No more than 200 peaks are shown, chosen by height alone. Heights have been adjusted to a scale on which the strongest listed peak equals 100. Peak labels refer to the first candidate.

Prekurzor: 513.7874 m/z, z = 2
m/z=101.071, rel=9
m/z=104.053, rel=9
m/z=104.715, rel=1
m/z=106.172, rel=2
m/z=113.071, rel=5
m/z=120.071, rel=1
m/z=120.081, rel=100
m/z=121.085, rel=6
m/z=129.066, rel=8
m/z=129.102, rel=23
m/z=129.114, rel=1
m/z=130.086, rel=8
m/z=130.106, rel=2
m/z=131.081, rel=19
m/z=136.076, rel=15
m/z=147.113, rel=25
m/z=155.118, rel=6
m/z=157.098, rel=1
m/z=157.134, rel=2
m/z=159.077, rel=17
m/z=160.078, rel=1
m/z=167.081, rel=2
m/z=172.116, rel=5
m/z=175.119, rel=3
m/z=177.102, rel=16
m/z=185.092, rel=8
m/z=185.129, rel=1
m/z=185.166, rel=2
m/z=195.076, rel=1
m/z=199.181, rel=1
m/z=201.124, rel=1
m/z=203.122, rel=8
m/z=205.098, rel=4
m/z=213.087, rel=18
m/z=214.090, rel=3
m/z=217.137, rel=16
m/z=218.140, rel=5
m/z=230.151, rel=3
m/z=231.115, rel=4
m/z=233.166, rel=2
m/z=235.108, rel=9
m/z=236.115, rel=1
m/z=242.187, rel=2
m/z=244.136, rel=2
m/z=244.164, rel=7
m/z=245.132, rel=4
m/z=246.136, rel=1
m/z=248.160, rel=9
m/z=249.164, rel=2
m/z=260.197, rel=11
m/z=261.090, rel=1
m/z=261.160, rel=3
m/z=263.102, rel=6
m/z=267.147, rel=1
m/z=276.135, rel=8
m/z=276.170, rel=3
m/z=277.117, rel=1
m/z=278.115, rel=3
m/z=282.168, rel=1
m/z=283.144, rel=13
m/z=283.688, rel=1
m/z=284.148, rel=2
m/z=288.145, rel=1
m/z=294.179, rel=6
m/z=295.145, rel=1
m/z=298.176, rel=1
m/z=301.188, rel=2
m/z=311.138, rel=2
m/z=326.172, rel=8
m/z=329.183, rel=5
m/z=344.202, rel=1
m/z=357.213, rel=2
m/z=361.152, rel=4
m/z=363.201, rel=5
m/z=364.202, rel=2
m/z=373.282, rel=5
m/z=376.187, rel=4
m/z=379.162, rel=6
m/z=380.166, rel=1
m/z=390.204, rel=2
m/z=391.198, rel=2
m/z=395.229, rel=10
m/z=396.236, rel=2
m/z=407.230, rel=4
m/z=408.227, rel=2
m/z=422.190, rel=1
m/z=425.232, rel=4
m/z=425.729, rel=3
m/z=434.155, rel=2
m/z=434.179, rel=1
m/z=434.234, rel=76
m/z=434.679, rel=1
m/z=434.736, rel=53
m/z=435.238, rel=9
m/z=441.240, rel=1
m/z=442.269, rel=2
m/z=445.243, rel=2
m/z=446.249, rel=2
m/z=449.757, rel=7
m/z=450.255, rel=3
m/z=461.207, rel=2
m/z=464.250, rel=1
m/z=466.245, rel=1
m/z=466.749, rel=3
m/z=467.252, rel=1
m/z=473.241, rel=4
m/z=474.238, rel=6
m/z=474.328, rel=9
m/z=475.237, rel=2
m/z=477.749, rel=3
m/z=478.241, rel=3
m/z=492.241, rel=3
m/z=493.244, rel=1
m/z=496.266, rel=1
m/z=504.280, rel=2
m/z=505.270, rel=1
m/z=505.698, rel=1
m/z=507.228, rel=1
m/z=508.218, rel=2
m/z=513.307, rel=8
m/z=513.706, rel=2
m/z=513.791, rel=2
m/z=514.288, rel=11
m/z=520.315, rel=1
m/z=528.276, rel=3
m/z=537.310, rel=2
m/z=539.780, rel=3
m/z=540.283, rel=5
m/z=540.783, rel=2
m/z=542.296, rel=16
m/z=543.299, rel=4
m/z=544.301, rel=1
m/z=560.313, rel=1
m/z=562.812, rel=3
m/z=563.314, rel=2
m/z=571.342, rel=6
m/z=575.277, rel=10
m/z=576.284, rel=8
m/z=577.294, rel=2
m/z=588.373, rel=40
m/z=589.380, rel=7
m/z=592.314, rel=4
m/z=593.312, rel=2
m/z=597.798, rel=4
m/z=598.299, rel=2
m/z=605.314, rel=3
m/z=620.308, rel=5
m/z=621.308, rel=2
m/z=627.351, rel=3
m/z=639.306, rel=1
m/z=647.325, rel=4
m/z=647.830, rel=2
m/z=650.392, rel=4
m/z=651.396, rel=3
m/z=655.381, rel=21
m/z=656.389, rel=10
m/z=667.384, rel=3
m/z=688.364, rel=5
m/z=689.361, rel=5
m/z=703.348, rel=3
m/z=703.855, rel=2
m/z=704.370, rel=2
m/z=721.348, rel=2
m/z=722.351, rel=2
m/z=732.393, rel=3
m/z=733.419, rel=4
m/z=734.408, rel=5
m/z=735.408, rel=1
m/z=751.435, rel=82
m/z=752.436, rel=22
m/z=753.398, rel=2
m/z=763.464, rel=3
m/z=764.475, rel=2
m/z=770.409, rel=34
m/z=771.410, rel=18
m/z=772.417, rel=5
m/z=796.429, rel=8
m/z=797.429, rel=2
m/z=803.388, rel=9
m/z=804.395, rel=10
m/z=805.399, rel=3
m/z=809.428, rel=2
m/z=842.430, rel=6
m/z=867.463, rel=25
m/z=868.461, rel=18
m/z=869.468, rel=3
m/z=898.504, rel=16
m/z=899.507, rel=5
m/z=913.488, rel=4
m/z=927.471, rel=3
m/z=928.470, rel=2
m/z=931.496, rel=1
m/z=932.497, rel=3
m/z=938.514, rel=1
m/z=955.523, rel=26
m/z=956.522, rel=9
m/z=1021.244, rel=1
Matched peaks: 147.113 y1 +K, 260.197 y2 +L, 373.282 y3 +L, 474.328 y4 +T, 588.373 y5 +N, 751.435 y6 +Y, 898.504 y7 +F, 449.757 y7(2+), 955.523 y8 +G, 129.066 b2 +AG, 276.135 b3 +F, 129.102 y1-18, 130.086 y1-17, 242.187 y2-18, 571.342 y5-17, 733.419 y6-18, 734.408 y6-17, 441.240 y7-17(2+), 101.071 a2, 505.270 precursor-17(2+), 329.183 int(NTL), 361.152 int(YNT-18), 379.162 int(YNT), 442.269 int(NTLL), 120.081 imm F, 136.076 imm Y, 121.085 imm F 13C, 130.106 y1-18 13C, 380.166 int(YNT) 13C, 450.255 y7(2+) 13C, 589.380 y5 13C, 735.408 y6-17 13C, 752.436 y6 13C, 899.507 y7 13C, 956.522 y8 13C
Peptide: AGFYNTLLK
Est. probability: 0.99
Competing matches: none in contention
Modifications: none
Error: +5.5 ppm
Intensity explained: 36%
Cleavages seen: 8 of 8
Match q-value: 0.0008
Protein match: 3-methyl-2-oxobutanoate dehydrogenase (2-methylpropanoyl-transferring) (Celly_2779, F0RB19)
Cleavage: one end was not made by the enzyme
Order taken from the database: none

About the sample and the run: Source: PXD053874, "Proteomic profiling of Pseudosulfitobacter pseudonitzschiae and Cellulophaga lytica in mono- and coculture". The study covers Cellulophaga lytica and Pseudosulfitobacter pseudonitzschiae. The peptides come from proteins digested with trypsin. Note that the data were acquired on Orbitrap Exploris 480 with HCD fragmentation.